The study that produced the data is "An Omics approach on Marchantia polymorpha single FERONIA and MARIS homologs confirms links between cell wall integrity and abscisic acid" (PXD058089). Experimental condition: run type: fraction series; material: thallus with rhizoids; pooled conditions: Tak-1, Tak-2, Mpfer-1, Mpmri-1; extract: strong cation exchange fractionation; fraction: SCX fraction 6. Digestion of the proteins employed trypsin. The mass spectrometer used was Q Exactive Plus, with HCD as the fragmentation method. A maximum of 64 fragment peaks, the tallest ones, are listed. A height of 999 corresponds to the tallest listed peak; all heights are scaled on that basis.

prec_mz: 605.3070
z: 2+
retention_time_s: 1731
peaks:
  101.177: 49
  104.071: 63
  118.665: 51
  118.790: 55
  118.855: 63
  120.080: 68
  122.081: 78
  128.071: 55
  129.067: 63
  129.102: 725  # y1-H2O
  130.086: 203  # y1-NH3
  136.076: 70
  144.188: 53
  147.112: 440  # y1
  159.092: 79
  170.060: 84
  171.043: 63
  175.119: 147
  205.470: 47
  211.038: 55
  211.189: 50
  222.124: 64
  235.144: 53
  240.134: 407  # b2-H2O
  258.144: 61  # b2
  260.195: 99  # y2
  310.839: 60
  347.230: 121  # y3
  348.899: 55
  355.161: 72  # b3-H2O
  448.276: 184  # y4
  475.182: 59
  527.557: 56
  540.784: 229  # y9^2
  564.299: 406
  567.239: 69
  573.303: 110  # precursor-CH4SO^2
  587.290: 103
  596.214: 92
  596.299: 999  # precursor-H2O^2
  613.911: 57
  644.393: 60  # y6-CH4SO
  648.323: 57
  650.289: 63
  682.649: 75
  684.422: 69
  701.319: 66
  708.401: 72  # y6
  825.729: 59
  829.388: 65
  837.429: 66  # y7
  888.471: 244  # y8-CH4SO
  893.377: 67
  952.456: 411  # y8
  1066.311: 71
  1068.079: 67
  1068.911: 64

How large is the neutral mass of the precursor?
1208.599 Da; that is (m/z − 1.00728) times 2.

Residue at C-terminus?
K = lysine.

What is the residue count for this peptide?
The peptide is 10 residues long.

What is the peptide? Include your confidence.
EKDEM(ox)LTSLK
Confidence in the match: 99%